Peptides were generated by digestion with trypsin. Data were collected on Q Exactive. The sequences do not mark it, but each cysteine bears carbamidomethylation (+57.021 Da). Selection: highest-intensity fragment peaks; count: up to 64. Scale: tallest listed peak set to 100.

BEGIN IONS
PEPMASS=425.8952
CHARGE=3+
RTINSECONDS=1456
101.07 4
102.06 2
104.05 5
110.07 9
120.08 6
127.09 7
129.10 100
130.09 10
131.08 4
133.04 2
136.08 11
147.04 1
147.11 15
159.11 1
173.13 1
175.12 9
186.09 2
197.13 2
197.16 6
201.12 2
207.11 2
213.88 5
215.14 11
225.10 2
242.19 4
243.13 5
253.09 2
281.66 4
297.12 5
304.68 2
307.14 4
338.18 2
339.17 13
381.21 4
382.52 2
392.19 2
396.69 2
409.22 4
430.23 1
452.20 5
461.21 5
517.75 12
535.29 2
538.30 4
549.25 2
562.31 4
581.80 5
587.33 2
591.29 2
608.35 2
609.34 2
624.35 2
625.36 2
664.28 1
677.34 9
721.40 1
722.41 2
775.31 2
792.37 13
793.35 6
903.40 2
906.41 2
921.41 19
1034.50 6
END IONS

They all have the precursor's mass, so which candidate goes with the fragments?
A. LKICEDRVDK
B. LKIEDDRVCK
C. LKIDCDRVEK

Which one? B, LKIEDDRVCK. Matched b and y ions stand at 7 for A, 14 for B and 7 for C.

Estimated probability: 0.99
Annotation:
102.06	imm. E
129.10	y1-H2O
130.09	y1-NH3
133.04	imm. C(cam)
147.11	y1
242.19	b2
281.66	y4 2+
307.14	y2
339.17	y5 2+
396.69	y6 2+
452.20	y7-H2O 2+
461.21	y7 2+
517.75	y8 2+
562.31	y4
581.80	y9 2+
677.34	y5
792.37	y6
903.40	y7-H2O
921.41	y7
1034.50	y8